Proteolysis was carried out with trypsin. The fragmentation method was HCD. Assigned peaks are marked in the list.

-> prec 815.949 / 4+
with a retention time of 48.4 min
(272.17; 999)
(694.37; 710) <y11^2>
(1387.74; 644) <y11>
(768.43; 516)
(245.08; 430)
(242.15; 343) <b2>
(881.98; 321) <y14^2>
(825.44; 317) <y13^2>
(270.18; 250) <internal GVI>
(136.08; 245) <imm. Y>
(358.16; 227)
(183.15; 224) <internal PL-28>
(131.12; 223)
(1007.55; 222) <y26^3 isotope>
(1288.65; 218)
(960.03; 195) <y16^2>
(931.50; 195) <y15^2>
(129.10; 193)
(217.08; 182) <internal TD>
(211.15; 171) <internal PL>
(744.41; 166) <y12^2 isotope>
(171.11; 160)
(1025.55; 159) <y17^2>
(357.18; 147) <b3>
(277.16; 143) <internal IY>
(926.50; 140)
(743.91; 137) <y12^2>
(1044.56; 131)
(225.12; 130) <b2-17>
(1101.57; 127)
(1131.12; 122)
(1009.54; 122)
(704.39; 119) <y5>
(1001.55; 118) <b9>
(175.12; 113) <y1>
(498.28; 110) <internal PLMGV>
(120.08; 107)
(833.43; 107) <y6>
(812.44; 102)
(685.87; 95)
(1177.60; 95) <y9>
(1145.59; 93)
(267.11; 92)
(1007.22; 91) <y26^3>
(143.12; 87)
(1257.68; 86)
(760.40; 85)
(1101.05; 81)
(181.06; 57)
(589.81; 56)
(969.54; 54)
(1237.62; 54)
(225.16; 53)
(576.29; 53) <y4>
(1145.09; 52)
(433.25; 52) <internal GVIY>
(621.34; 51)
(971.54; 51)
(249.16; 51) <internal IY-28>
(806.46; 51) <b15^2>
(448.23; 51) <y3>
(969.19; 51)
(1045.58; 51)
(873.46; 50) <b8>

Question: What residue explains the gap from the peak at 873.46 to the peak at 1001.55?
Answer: That is a gap of 128.09, so it matches lysine (K) (residue mass 128.09).

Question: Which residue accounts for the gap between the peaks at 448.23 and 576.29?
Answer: A residue mass of 128.06, that of glutamine (Q), matches the observed gap of 128.06.

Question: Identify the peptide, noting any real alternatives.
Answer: LQDGSIKMKPLMGVIYVPLTDKEKQWSR
Reliability: 99%

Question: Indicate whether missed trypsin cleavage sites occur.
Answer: Yes; the enzyme missed 3, after K7, K22 and K24.

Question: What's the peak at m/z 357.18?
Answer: m/z 357.18: b3, the first 3 residues (LQD), charge 1+.

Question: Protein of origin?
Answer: Protein-L-isoaspartate(D-aspartate) O-methyltransferase (PCMT1, P22061), residues 198 to 225.

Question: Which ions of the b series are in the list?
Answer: b2, b3, b8, b9 and b15.